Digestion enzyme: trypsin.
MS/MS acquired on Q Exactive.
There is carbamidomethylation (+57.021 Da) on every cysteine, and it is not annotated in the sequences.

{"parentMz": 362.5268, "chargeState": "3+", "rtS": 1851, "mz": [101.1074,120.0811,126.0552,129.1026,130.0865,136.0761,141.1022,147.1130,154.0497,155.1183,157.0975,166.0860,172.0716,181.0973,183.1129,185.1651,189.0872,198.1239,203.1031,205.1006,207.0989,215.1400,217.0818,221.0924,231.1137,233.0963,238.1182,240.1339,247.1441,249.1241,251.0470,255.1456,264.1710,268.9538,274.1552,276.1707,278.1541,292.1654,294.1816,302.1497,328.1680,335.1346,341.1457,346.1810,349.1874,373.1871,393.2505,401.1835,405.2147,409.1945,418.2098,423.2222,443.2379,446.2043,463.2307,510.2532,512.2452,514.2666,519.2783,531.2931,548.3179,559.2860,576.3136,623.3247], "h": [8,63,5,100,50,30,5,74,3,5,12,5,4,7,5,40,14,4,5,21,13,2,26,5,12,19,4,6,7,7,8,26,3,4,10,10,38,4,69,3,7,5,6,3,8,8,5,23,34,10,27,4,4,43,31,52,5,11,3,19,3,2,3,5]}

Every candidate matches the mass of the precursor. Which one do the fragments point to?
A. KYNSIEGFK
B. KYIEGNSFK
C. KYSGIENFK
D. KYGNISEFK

KYGNISEFK, choice D.

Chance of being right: 0.99
Marked peaks: 101.11 a1 | 120.08 immonium F | 129.10 y1-H2O | 130.09 y1-NH3 | 136.08 immonium Y | 147.11 y1 | 172.07 int GN | 189.09 int SE-CO | 217.08 int SE | 221.09 int YG | 264.17 a2 | 274.16 b2-H2O | 276.17 y2-H2O | 292.17 b2 | 294.18 y2 | 335.13 int YGN | 349.19 b3 | 405.21 y3-H2O | 423.22 y3 | 446.20 b4-NH3 | 463.23 b4 | 510.25 y4 | 548.32 a5 | 559.29 b5-NH3 | 576.31 b5